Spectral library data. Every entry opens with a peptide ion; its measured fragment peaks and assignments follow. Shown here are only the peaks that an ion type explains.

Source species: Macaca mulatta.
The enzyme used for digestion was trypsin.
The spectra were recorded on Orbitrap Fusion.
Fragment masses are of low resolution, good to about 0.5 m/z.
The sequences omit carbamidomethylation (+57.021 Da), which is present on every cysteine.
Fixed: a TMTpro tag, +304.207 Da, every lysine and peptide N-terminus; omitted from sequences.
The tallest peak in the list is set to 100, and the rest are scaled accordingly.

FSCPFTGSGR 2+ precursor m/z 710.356
* 452.28: 48.6 = b1
* 671.45: 25.6 = a3
* 681.41: 26.9 = b3-H2O
* 699.37: 69.1 = b3
* 701.41: 55.5 = precursor-H2O++
* 721.44: 33.4 = y7
* 881.41: 31.6 = y8
* 943.55: 40.3 = b5
* 968.56: 100.0 = y9
* 969.50: 27.5 = y9 isotope
* 1044.58: 34.4 = b6
Match confidence: 99%

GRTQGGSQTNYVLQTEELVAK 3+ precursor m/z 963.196
* 451.29: 32.0 = y1
* 522.40: 64.6 = y2
* 621.46: 54.1 = y3
* 727.81: 16.3 = b11++
* 734.53: 27.7 = y4
* 777.40: 34.4 = b12++
* 834.02: 20.5 = b13++
* 863.58: 20.7 = y5
* 898.00: 37.4 = b14++
* 948.96: 21.5 = b15++
* 992.63: 13.5 = y6
* 1013.08: 31.4 = b16++
* 1077.59: 49.4 = b17++
* 1093.69: 23.7 = y7
* 1134.27: 86.2 = b18++
* 1183.77: 100.0 = b19++
* 1219.23: 67.1 = b20++
* 1334.87: 16.4 = y9
Match confidence: 99%

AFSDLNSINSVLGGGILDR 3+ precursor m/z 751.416
* 403.28: 11.0 = y3
* 516.33: 8.9 = y4
* 573.35: 21.0 = y5
* 630.42: 43.0 = y6
* 668.40: 17.3 = b10-H2O++
* 677.40: 17.6 = b10++
* 687.38: 75.1 = y7
* 688.44: 17.1 = y7 isotope
* 717.92: 100.0 = b11-H2O++
* 725.47: 9.1 = b4
* 726.92: 18.9 = b11++
* 783.45: 43.5 = b12++
* 800.50: 60.7 = y8
* 801.49: 18.0 = y8 isotope
* 811.98: 22.6 = b13++
* 838.46: 8.0 = b5
* 840.50: 10.8 = b14++
* 869.03: 11.4 = b15++
* 899.56: 7.4 = y9
* 925.56: 27.9 = b16++
* 934.53: 11.2 = b6-H2O
* 982.01: 17.1 = b17++
* 986.63: 8.8 = y10
* 1100.61: 10.7 = y11
* 1152.69: 12.7 = b8
Match confidence: 99%

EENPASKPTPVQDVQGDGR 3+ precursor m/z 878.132
* 631.32: 51.6 = y6
* 677.32: 28.8 = b3
* 682.95: 100.0 = b7++
* 781.91: 17.7 = b9++
* 851.00: 16.4 = y13++
* 894.71: 17.8 = y14++
* 930.15: 46.6 = y15++
* 978.61: 41.5 = y16++
* 1001.58: 64.4 = b13++
* 1035.69: 15.4 = y17++
* 1051.15: 14.0 = b14++
* 1070.65: 25.0 = y10
* 1201.21: 60.1 = b17++
* 1268.75: 90.3 = y12
* 1269.75: 27.0 = y12 isotope
Match confidence: 99%

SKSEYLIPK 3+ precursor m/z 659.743
* 451.36: 6.4 = y1
* 520.86: 10.3 = b4++
* 548.45: 93.2 = y2
* 549.44: 27.1 = y2 isotope
* 602.40: 28.2 = b5++
* 650.15: 2.5 = b6-H2O++
* 653.87: 5.0 = precursor-H2O+++
* 715.47: 100.0 = b7++
* 911.69: 19.1 = b3
* 937.65: 2.5 = y5
* 1430.05: 4.3 = b7
* 1430.91: 2.8 = b7 isotope
Match confidence: 98%